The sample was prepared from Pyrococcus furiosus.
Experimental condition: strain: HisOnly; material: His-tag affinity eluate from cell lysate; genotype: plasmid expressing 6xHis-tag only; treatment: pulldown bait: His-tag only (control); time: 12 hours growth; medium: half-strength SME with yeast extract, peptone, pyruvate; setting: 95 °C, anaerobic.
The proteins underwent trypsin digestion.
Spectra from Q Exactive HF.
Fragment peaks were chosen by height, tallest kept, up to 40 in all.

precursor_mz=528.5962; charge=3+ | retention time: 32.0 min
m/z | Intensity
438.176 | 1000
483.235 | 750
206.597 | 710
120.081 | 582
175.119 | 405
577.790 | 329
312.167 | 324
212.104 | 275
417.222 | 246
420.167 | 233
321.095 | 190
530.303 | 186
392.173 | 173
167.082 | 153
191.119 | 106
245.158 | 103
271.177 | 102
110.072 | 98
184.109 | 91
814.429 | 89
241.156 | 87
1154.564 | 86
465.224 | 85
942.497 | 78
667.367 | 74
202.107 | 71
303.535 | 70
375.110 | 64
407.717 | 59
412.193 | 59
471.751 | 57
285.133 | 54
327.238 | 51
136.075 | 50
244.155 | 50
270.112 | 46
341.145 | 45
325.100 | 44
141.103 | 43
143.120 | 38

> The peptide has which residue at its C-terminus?
R, that is, arginine.

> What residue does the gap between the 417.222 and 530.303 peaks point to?
The gap equals 113.081 and corresponds to leucine or isoleucine (L/I), which has a residue mass of 113.084.

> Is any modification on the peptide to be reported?
No modifications to list.

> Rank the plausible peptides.
FAPNPDGAFHLGNAR, almost certain, 99%

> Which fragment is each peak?
y1 (175.119), y4 (417.222), y5 (530.303), y6 (667.367), y7 (814.429), y7^2+ (407.717), y9 (942.497), y9^2+ (471.751), y11 (1154.564), y11^2+ (577.790), b4-18 (412.193), a2 (191.119), PDGA internal (341.145), imm. H (110.072), imm. F (120.081)